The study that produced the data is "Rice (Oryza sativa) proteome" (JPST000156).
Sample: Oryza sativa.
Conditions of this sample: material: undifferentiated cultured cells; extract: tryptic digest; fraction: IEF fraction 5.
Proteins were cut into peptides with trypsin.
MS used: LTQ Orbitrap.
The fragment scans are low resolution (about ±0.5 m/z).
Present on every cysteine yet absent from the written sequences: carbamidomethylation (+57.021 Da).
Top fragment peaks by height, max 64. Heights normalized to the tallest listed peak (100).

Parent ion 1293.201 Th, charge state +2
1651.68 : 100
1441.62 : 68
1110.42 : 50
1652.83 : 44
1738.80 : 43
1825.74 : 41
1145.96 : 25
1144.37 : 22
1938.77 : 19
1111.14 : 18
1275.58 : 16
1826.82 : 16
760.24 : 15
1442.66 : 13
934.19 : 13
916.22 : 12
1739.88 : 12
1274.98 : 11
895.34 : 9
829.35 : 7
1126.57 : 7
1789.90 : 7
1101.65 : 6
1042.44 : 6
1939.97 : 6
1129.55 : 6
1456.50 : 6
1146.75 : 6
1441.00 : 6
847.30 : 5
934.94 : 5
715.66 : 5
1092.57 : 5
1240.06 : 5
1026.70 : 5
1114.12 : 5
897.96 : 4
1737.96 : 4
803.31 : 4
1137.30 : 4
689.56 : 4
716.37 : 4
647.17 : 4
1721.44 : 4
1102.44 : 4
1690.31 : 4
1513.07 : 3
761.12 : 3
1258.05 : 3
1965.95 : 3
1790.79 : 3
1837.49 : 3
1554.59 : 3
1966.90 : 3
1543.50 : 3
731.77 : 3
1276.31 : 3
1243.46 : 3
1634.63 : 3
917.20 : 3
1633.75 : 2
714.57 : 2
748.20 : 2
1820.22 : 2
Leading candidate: FFAPALLSSPLPTNSFFQNFVLK - 99%
Formula: C127H185N27O31
Theoretical neutral mass: 2584.3730 Da
Intensity explained: 78%
Cleavages seen: 14 of 22
Order taken from the database: P4-L6, P12-T13, N19-K23
Matched peaks:
647.17: b6
748.20: y6
760.24: b7
761.12: b7 iso1
829.35: b8-H2O
847.30: b8
895.34: y7
916.22: b9-H2O
917.20: b9-H2O iso1
934.19: b9
1042.44: y8
1110.42: y20++
1126.57: b11-H2O
1129.55: y9
1144.37: b11
1145.96: y21++
1243.46: y10
1441.62: y12
1442.66: y12 iso1
1456.50: b14
1543.50: b15
1554.59: y13
1633.75: y14-H2O
1651.68: y14
1652.83: y14 iso1
1738.80: y15
1739.88: y15 iso1
1825.74: y16
1826.82: y16 iso1
1938.77: y17
1939.97: y17 iso1
1965.95: b18
1966.90: b18 iso1